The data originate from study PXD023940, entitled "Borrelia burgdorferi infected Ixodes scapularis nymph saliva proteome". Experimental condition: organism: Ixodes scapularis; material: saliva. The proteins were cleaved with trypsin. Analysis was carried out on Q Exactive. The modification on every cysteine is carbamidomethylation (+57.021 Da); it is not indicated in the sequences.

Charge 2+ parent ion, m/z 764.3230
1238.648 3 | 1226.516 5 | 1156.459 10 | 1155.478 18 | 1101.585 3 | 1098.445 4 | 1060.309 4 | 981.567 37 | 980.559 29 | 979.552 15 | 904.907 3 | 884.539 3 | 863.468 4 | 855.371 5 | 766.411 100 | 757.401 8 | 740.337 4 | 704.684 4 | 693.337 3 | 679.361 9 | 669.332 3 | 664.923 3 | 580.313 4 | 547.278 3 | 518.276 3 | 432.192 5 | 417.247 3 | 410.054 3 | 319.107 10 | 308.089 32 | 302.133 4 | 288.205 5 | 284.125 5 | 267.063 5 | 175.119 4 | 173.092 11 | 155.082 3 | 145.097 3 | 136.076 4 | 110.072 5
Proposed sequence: ATEAGDQDCYEIR
Posterior probability: 99%
Calculated mass: 1526.6307 Da; Mass error: +0.5 ppm; Matched intensity: 21%; Bonds covered: 10 of 12; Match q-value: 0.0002; From protein: Dipeptidyl peptidase 3 (IscW_ISCW013099, B7QBM2)
Peak labels:
mz,ion
175.119,y1
288.205,y2
417.247,y3
580.313,y4
740.337,y5
855.371,y6
1098.445,y8
1155.478,y9
1226.516,y10
173.092,b2
302.133,b3
155.082,b2-H2O
284.125,b3-H2O
145.097,a2
136.076,Imm-Y